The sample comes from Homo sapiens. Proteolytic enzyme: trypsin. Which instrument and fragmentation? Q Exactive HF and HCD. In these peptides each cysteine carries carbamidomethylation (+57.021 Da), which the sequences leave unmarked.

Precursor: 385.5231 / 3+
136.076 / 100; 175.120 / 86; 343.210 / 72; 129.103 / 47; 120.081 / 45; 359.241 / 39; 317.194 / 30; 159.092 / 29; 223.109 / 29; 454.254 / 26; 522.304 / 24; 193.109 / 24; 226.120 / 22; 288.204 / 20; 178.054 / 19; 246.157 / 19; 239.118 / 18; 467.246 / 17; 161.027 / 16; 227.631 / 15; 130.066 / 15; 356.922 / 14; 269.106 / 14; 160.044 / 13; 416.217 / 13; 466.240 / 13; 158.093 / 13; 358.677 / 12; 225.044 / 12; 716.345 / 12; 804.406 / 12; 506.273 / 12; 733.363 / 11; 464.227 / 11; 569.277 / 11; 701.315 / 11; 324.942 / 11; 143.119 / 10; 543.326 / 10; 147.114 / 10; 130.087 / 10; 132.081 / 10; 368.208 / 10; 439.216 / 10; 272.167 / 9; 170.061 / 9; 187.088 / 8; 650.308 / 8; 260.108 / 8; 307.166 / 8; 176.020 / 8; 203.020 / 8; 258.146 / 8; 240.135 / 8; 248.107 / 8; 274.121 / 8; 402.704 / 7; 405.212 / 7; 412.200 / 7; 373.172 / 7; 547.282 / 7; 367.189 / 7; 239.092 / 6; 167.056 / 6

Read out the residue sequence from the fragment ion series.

Precursor record: m/z 385.5231 | charge 3+ | neutral mass 1153.547 Da.

y ladder (C-terminus first), start = water + proton (19.018):
y1 175.120: +156.102 = R
y2 246.157: +71.037 = A
y3 317.194: +71.037 = A
y4 454.254: +137.060 = H
y5 569.277: +115.023 = D
y6 716.345: +147.068 = F
Between the last y ion and the whole peptide (MH+): 438.21 = residues not identified by this step

The b series goes from the N-terminus, and its starting value is a proton (1.007):
b2 269.106: +268.099 = a gap, perhaps H + M
b4 439.216: +170.110 = a gap, perhaps A + V, or G + L/I
b6 701.315: +262.099 = a gap, perhaps D + F, or M + M

From these steps alone: <268.099><170.110>FDHAAR.

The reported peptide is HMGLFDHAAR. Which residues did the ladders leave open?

268.099 Da is HM, whose residues add up to 268.099.
170.110 Da is GL, whose residues add up to 170.106.
The peptide's calculated mass is 1153.545 Da.

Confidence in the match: 0.99
Ions assigned: 175.120 [y1]; 120.081 [imm. F]; 317.194 [y3]; 454.254 [y4]; 246.157 [y2]; 227.631 [y4²⁺]; 269.106 [b2]; 158.093 [y1-NH3]; 358.677 [y6²⁺]; 716.345 [y6]; 569.277 [y5]; 701.315 [b6]; 439.216 [b4]